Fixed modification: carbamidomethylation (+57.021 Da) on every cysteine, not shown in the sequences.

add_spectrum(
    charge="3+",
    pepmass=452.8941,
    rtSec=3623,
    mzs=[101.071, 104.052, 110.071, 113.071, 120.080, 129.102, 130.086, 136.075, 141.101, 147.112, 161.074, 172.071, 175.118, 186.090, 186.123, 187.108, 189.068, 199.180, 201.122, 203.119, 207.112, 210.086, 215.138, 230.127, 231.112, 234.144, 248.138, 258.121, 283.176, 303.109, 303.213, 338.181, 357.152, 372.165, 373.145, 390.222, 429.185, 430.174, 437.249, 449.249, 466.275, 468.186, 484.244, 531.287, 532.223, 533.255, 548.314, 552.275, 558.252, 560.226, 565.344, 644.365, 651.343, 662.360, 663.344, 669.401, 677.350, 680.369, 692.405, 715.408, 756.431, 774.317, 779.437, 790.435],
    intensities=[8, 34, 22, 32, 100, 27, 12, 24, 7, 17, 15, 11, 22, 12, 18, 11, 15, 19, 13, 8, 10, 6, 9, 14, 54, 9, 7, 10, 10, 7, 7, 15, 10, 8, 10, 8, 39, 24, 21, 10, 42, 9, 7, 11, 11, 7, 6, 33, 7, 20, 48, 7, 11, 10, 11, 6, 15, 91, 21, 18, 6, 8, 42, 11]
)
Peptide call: QFNGMVDVYRK (confidence 0.99)
Modified residues: none; Elemental formula: C60H93N17O17S; Calculated mass: 1355.6656 Da; Mass error: -3.8 ppm; Protein's organism: Mytilus edulis; Order taken from the database: Q1-M5
Annotated peaks:
- 120.080: Imm-F
- 680.369: y5+
- 565.344: y4+
- 779.437: y6+
- 466.275: y3+
- 429.185: b4-H2O+
- 104.052: Imm-M
- 129.102: y1-H2O+
- 430.174: b4-NH3+
- 136.075: Imm-Y
- 560.226: b5-H2O+
- 147.112: y1+
- 189.068: internal GM
- 161.074: internal GM-CO
- 130.086: y1-NH3+
- 663.344: y5-NH3+
- 172.071: internal NG
- 283.176: y4++
- 662.360: y5-H2O+
- 373.145: b3-NH3+
- 258.121: b2-H2O+
- 449.249: y3-NH3+
- 372.165: b3-H2O+
- 101.071: a1+
- 390.222: y6++
- 774.317: b7-H2O+
- 248.138: a2+
- 303.213: y2+
- 303.109: internal NGM
- 548.314: y4-NH3+

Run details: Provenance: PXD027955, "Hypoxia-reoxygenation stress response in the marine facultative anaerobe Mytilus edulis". The analysed material came from Mytilus edulis. The sample: material: digestive gland mitochondria; extract: phosphoprotein enrichment; treatment: hypoxia-reoxygenation (10 min anoxia, 15 min reoxygenation). The protein sample was treated with trypsin for digestion. Which instrument? Q Exactive.